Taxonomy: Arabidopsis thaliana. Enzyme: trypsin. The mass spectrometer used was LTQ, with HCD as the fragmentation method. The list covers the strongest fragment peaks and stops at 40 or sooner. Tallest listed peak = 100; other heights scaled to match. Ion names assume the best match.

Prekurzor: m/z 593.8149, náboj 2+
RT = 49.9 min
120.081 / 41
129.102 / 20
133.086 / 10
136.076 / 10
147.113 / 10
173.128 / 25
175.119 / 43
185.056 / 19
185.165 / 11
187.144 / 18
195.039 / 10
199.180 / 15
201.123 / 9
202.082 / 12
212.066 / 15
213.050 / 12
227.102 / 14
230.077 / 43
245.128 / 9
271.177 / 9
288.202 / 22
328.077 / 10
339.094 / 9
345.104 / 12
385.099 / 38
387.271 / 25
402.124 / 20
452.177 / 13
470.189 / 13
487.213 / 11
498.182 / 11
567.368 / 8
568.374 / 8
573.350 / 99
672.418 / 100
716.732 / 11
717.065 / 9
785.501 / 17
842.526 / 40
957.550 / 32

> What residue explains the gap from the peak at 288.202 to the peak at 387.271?
Measured gap 99.069 versus residue mass 99.068: a match to valine (V).

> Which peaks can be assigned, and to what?
- 175.119: y1
- 288.202: y2
- 387.271: y3
- 573.350: y4
- 672.418: y5
- 785.501: y6
- 842.526: y7
- 957.550: y8
- 230.077: b2
- 345.104: b3
- 402.124: b4
- 271.177: y2-NH3
- 212.066: b2-H2O
- 213.050: b2-NH3
- 328.077: b3-NH3
- 385.099: b4-NH3
- 498.182: b5-NH3
- 202.082: a2

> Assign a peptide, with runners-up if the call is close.
DNDGLVWVLR
Estimated confidence: 0.99

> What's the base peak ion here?
m/z 672.418 is assigned as y5, that is, the last 5 residues (VWVLR), charge 1+.

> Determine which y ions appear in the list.
y1, y2, y3, y4, y5, y6, y7 and y8.

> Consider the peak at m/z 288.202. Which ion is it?
m/z 288.202, ion y2, the last 2 residues (LR), charge 1+.

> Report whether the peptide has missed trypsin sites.
The peptide contains none.